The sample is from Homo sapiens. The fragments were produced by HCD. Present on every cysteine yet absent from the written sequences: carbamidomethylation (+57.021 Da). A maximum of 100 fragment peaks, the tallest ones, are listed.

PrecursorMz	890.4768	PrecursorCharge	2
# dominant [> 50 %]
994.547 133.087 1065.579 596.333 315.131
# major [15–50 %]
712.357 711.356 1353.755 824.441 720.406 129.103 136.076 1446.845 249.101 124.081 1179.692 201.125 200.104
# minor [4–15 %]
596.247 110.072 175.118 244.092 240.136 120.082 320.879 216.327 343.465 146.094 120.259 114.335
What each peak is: 175.118 = y1, 596.333 = y5, 711.356 = y6, 824.441 = y7, 994.547 = y9, 1065.579 = y10, 200.104 = b2, 315.131 = b3, 201.125 = int LS, 244.092 = int QD, 110.072 = immonium H
What it could be:
- AQDLSSLAGLLDQHGVR, probability 99%
Mods: none
Precursor mass error: +6.5 ppm
Share of listed intensity explained: 53%
Bonds covered: 8 of 16
Protein: Prostamide/prostaglandin F synthase (PRXL2B, Q8TBF2)
Location: 51-67
Taxon: Homo sapiens
Order not fixed by the main ion series: A1-Q2, L4-L7, G9-L10, Q13-V16